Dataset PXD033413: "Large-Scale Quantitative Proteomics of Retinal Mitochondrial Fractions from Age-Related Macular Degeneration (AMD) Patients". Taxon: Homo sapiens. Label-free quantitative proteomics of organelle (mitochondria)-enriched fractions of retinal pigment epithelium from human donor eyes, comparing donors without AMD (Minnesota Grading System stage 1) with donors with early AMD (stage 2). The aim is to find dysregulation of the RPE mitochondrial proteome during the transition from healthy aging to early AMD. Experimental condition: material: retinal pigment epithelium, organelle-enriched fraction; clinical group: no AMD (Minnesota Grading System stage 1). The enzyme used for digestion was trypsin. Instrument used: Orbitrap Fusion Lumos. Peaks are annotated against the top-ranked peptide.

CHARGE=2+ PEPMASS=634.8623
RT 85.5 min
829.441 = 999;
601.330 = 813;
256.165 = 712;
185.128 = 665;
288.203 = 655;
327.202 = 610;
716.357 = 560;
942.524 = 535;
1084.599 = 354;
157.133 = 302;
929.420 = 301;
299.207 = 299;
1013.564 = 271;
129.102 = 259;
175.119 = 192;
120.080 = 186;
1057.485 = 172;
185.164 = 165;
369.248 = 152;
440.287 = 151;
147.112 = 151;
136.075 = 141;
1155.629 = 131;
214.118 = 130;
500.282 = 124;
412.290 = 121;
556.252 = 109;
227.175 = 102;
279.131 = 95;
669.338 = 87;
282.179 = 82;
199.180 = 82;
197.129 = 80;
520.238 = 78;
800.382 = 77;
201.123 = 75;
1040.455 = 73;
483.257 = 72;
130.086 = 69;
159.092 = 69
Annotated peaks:
y7+	829.44
y5+	601.33
b3+	256.17
b2+	185.13
y2+	288.20
b4+	327.20
y6+	716.36
y8+	942.52
y10+	1084.60
a2+	157.13
a4+	299.21
y9+	1013.56
y1+	175.12
internal AAIL	369.25
b5+	440.29
y11+	1155.63
internal AAA	214.12
y4+	500.28
a5+	412.29
internal IL	227.18
internal IL-CO	199.18
y4-NH3+	483.26
Suggested sequence: IAAAILN(deam)TPDLR
Assignment confidence: 99%
Modifications: deamidation on N7
Molecular formula: C56H97N15O18
Precursor error: -2.8 ppm
Cleavages seen: 10 of 11
Source protein: Aspartate aminotransferase, mitochondrial (GOT2, P00505)
Taxon: Homo sapiens